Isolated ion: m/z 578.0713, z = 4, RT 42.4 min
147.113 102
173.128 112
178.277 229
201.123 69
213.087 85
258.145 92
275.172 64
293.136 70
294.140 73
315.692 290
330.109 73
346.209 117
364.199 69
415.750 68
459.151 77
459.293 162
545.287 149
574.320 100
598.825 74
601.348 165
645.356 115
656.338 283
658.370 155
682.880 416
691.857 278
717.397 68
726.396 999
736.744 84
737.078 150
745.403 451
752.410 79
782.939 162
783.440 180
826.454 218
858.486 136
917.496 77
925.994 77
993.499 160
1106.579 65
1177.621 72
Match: TGVRMISLSYSRISLADIAQK
ID confidence: very high, 99%
Monoisotopic mass: 2308.2573 Da; Bond coverage: 14 of 20; Precursor neutral mass: 2308.256 Da; Residues whose order the peaks leave open: G2-V3, R4-M5, S11-L15
Fragment ions:
147.113: y1
173.128: int IS-CO
201.123: int IS
258.145: b3
275.172: y2
346.209: y3
364.199: b7-H2O²⁺
459.293: y4
545.287: b5
574.320: y5
601.348: y11²⁺
645.356: y6
658.370: b6
682.880: y12²⁺
717.397: y13-H2O²⁺
726.396: y13²⁺
736.744: y20³⁺
737.078: y20³⁺ M+1
745.403: b7
782.939: y14²⁺
783.440: y14²⁺ M+1
826.454: y15²⁺
858.486: b8
925.994: b17²⁺

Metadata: The study covers Homo sapiens and Mus musculus. Proteins were subjected to digestion with trypsin. The spectra come from Orbitrap Fusion Lumos, and fragmentation was by HCD.